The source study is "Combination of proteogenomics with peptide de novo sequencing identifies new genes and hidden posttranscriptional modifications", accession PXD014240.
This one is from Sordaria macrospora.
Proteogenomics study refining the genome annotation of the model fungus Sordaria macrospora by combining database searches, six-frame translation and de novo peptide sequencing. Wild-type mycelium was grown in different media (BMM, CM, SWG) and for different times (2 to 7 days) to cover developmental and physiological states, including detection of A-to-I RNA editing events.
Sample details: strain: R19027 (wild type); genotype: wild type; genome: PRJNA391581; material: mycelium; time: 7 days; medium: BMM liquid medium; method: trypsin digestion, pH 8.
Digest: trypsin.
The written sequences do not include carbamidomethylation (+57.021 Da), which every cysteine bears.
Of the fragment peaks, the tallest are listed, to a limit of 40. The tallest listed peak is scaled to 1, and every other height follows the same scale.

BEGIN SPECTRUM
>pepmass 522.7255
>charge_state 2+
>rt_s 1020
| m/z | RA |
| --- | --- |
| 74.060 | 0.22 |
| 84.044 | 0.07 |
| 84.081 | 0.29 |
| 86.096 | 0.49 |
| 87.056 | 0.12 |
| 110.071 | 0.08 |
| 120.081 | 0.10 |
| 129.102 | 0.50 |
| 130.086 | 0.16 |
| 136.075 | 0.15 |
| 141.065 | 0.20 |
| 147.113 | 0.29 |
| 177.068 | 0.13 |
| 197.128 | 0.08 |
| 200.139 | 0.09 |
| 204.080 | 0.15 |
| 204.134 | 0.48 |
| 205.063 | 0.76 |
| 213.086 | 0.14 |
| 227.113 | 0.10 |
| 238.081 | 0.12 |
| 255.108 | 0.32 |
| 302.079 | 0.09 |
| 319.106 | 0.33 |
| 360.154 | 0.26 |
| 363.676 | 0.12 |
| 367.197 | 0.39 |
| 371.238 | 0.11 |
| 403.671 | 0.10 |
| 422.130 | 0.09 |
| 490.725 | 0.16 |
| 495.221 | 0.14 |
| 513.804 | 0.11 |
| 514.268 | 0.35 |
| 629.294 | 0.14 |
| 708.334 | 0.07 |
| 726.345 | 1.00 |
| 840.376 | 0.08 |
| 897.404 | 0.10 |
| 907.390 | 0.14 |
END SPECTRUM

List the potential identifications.
M(+15.99)GNPDFYGK
Est. probability: 0.99
Alternative assignments: -

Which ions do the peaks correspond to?
| m/z | ion |
|---|---|
| 84.081 | Imm-K-NH3 |
| 87.056 | Imm-N |
| 120.081 | Imm-F |
| 129.102 | y1-H2O |
| 130.086 | y1-NH3 |
| 136.075 | Imm-Y |
| 141.065 | b2-CH4SO |
| 147.113 | y1 |
| 177.068 | a2 |
| 204.134 | y2 |
| 205.063 | b2 |
| 213.086 | internal PD |
| 255.108 | b3-CH4SO |
| 302.079 | b3-NH3 |
| 319.106 | b3 |
| 360.154 | internal PDF |
| 363.676 | y6^2+ |
| 367.197 | y3 |
| 490.725 | precursor-CH4SO^2+ |
| 514.268 | y4 |
| 629.294 | y5 |
| 708.334 | y6-H2O |
| 726.345 | y6 |
| 897.404 | y8 |

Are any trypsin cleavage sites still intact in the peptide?
Missed sites: 0.

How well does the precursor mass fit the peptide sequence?
The deviation from the calculated m/z of 522.7264 is -1.7 ppm.

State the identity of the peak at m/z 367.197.
m/z 367.197 is due to y3, that is, the last 3 residues (YGK), charge 1+.

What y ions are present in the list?
y1, y2, y3, y4, y5, y6 and y8.